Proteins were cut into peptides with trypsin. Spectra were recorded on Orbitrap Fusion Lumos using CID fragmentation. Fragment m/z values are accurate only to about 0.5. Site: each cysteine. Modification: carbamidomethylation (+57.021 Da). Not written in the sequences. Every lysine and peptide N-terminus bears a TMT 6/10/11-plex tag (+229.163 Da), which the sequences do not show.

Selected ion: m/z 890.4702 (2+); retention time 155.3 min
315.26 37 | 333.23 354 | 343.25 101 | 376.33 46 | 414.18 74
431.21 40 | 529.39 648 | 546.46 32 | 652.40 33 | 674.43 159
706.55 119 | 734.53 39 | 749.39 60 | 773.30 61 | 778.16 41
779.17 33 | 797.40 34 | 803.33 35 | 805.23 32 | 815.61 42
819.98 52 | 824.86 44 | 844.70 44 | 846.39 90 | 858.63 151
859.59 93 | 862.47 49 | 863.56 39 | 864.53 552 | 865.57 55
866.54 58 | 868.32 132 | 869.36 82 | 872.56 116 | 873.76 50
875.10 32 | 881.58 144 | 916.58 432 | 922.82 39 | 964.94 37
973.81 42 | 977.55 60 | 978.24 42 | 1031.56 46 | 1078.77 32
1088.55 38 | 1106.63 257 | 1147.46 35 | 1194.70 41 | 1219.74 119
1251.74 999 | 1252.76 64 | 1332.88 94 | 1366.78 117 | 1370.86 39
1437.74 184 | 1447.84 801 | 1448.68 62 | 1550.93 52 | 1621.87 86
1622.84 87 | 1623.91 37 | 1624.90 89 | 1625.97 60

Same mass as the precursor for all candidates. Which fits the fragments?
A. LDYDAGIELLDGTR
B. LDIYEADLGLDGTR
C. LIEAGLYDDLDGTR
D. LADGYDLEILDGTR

Answer: D
In terms of matched b and y ions, the counts are 13 for A, 9 for B, 6 for C and 19 for D.

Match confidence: 99%
What each peak is: y11 1251.74, b11 1447.84, b3 529.39, b6 864.53, y8 916.58, y3 333.23, b8 1106.63, y13 1437.74, y6 674.43, precursor-H2O++ 881.58, b9 1219.74, y12 1366.78, b1 343.25, b10 1332.88, b6-H2O 846.39, y11 isotope 1252.76, b11 isotope 1448.68, b7 977.55, b5 749.39, b6 isotope 865.57, y9 1031.56, y10 1194.70, y4-NH3 431.21, b8-H2O 1088.55